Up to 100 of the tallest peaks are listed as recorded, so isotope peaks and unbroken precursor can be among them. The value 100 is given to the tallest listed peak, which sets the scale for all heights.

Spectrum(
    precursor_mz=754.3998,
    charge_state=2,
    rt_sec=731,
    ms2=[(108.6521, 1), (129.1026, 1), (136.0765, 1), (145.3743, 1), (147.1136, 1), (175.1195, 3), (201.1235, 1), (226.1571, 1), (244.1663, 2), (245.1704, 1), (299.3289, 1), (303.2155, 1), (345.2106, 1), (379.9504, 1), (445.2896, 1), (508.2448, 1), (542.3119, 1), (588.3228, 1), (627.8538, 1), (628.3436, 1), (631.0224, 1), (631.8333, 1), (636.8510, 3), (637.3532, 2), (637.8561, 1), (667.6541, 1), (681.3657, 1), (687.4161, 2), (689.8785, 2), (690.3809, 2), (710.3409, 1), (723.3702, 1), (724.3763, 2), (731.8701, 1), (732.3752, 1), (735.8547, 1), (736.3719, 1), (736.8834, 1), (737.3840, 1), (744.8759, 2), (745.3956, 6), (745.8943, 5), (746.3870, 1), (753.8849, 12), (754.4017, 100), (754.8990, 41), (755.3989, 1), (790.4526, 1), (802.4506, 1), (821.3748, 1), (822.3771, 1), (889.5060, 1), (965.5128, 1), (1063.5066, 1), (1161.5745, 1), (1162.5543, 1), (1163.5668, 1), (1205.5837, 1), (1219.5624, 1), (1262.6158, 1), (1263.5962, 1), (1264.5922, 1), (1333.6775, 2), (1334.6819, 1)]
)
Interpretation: EVGTRYDIEAAKR
Probability correct: 0.99
Alternative assignments: none
Molecular formula: C64H106N20O22
Calculated monoisotopic mass: 1506.7791 Da
Precursor mass error: +4.0 ppm
Explained intensity: 80%
Taxon: Nitratidesulfovibrio vulgaris
Order not shown by the fragments: V2-R5, I8-E9
Identified fragments:
175.12 → y(1)
303.22 → y(2)
445.29 → y(4)
687.42 → y(6)
802.45 → y(7)
965.51 → y(8)
689.88 → y(12)²⁺
821.37 → b(7)
1063.51 → b(9)
1205.58 → b(11)
1333.68 → b(12)
631.83 → y(11)-NH3²⁺
681.37 → y(12)-NH3²⁺
201.12 → a(2)
745.40 → p-H2O²⁺
754.40 → p²⁺
136.08 → imm(Y)
690.38 → y(12)²⁺+i
745.89 → p-H2O²⁺+i
754.90 → p²⁺+i
755.40 → p²⁺+2i
822.38 → b(7)+i
1334.68 → b(12)+i

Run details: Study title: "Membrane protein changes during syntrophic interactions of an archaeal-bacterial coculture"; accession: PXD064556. Species listed for the study: Nitratidesulfovibrio vulgaris str. Hildenborough and Methanococcus maripaludis S2. Experimental condition: material: whole cells; medium: CCMA medium, anaerobic, 37 °C; time: stationary phase. Protease for the digest: trypsin. The fragmentation method was HCD, and the measurements were made on Orbitrap Exploris 480.